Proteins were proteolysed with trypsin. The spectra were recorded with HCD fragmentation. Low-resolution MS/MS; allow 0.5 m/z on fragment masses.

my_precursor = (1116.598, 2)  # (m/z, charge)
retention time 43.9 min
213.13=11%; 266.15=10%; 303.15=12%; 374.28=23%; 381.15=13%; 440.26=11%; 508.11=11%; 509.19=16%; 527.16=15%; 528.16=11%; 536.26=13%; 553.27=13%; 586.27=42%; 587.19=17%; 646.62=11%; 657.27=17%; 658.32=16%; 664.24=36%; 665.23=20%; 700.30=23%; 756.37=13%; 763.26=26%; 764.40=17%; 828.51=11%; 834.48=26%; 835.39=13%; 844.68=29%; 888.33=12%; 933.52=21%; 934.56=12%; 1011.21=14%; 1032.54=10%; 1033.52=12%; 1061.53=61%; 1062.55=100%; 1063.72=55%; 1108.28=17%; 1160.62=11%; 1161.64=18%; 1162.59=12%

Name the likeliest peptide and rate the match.
* ALVDHQVAVVGMAAAVNPDAGVK (prob. 99%)

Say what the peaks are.
a11+ 1061.53
y6+ 586.27
b6+ 664.24
b7+ 763.26
b8+ 834.48
y4+ 374.28
y7+ 700.30
b9+ 933.52
b6+ M+1 665.23
y6+ M+1 587.19
b7+ M+1 764.40
b5+ 536.26
b4-H2O+ 381.15
b8+ M+1 835.39
b9+ M+1 934.56
y3+ 303.15
b10+ 1032.54
b3-H2O+ 266.15